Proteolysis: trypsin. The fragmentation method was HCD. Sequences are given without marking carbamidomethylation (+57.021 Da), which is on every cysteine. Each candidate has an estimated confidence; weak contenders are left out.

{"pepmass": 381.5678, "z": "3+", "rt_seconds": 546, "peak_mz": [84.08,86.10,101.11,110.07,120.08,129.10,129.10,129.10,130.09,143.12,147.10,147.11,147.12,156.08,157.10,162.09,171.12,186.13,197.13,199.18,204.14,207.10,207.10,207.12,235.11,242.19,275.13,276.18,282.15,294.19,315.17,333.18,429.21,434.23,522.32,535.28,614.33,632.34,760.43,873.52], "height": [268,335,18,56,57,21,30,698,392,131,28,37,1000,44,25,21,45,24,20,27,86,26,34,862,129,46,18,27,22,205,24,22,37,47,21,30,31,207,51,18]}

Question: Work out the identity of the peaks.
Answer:
147.12,y1
204.14,y2
333.18,y3
434.23,y4
535.28,y5
632.34,y6
760.43,y7
873.52,y8
522.32,y10²⁺
157.10,b2
130.09,y1-NH3
186.13,y2-H2O
315.17,y3-H2O
614.33,y6-H2O
129.10,a2
242.19,a3
143.12,internal GI-CO
171.12,internal GI
429.21,internal PTTE
84.08,imm K-NH3
86.10,imm L/I
101.11,imm K

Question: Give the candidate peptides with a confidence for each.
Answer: VGIIKPTTEGK
Confidence: secure